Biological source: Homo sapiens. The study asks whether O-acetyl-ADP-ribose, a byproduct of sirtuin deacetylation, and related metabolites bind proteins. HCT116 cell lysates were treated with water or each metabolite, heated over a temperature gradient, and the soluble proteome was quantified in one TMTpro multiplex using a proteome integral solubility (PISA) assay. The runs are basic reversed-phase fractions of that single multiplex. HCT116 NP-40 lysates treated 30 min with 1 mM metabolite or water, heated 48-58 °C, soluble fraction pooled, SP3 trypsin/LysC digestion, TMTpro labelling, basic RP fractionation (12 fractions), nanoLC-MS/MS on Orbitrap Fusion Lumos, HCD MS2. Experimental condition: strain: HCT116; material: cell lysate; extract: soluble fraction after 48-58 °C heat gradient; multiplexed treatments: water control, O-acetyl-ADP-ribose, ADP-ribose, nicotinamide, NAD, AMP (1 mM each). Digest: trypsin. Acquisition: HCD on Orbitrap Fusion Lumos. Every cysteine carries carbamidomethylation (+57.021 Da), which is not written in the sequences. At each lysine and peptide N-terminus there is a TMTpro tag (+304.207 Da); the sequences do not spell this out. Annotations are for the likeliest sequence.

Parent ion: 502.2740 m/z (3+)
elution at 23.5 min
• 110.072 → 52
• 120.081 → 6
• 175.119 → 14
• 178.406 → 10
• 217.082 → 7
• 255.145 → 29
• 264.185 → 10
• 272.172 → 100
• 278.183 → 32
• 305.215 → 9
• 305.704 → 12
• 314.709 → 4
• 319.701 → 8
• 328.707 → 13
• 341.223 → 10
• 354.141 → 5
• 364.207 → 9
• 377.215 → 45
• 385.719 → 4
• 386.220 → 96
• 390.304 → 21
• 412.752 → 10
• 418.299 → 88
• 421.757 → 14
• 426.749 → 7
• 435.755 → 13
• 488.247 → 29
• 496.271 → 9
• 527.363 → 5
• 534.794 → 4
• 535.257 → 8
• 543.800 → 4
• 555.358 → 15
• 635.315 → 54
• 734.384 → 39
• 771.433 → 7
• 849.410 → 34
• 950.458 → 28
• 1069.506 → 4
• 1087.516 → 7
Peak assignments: 175.119 = y1, 272.172 = y2, 488.247 = y4, 635.315 = y5, 734.384 = y6, 849.410 = y7, 950.458 = y8, 1087.516 = y9, 418.299 = b1, 555.358 = b2, 278.183 = b2^2+, 328.707 = b3^2+, 771.433 = b4, 386.220 = b4^2+, 435.755 = b5^2+, 255.145 = y2-NH3, 1069.506 = y9-H2O, 535.257 = y9-H2O^2+, 319.701 = b3-H2O^2+, 377.215 = b4-H2O^2+, 426.749 = b5-H2O^2+, 543.800 = b7-H2O^2+, 390.304 = a1, 527.363 = a2, 496.271 = parent-H2O^3+, 217.082 = internal-TD, 354.141 = internal-HTD, 110.072 = imm H, 120.081 = imm F, 305.215 = cleaved tag
Interpretation: IHTDVFSEPR (confidence 99%)
Modified residues: only the fixed ones
Elemental formula: C61[13C]7H106N16[15N]2O20
Calculated mass: 1503.8006 Da
Precursor error: -0.3 ppm
Cleavages seen: 8 of 9
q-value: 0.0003
Taxon: Homo sapiens
Neutral mass: 1503.800 Da
Termini: one end was not made by the enzyme